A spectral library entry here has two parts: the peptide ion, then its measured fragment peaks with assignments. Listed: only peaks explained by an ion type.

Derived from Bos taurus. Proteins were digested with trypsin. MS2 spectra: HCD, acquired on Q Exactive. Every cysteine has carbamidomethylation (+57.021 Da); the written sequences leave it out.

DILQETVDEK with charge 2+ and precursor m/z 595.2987
147.112 <280> [y1]
201.123 <1000> [a2]
229.118 <415> [b2]
258.145 <197> [y2-H2O]
276.155 <181> [y2]
391.182 <114> [y3]
574.277 <114> [y5-NH3]
591.294 <125> [y5]
702.330 <133> [y6-H2O]
720.339 <413> [y6]
830.382 <88> [y7-H2O]
831.370 <272> [y7-NH3]
848.406 <292> [y7]
961.477 <405> [y8]
Est. probability: 99%

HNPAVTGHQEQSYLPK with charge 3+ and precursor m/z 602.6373
147.113 <395> [y1]
169.097 <81> [int PA]
171.113 <98> [int AV]
201.123 <79> [int VT]
216.097 <82> [int QS]
226.155 <169> [y2-H2O]
235.082 <335> [b2-NH3]
244.166 <893> [y2]
249.161 <294> [int YL-CO]
252.110 <1000> [b2]
258.145 <117> [int VTG]
277.155 <102> [int YL]
407.705 <78> [b8^2]
488.239 <79> [y8-NH3^2]
634.793 <138> [b12-H2O^2]
635.285 <79> [b12-NH3^2]
643.798 <110> [b12^2]
644.308 <163> [y11^2]
677.347 <76> [b7]
693.849 <73> [y12^2]
716.321 <166> [b13-H2O^2]
716.822 <169> [b13-NH3^2]
725.328 <122> [b13^2]
777.904 <405> [y14^2]
778.401 <489> [y14^2 13C]
814.387 <71> [b8]
864.448 <86> [y7]
992.513 <95> [y8]
Est. probability: 99%

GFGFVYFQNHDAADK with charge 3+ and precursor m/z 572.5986
147.113 <353> [y1]
177.102 <1000> [a2]
205.097 <415> [b2]
262.115 <158> [b3]
304.165 <183> [int GFV]
333.177 <86> [y3]
404.215 <70> [y4]
490.240 <133> [b5-H2O]
523.234 <173> [y9^2]
604.770 <321> [y10^2]
654.304 <267> [y11^2]
656.304 <93> [y6]
719.319 <70> [b13-NH3^2]
756.348 <167> [y13^2]
770.341 <153> [y7]
881.378 <106> [y8-NH3]
898.403 <136> [y8]
1028.452 <65> [y9-NH3]
1045.467 <222> [y9]
1208.531 <156> [y10]
Est. probability: 99%

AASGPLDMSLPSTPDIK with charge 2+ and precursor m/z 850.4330
147.113 <305> [y1]
260.196 <136> [y2]
472.276 <266> [y4]
642.344 <101> [y6-H2O]
757.410 <1000> [y7]
870.493 <116> [y8]
957.534 <348> [y9]
1088.561 <195> [y10]
1203.585 <259> [y11]
Est. probability: 99%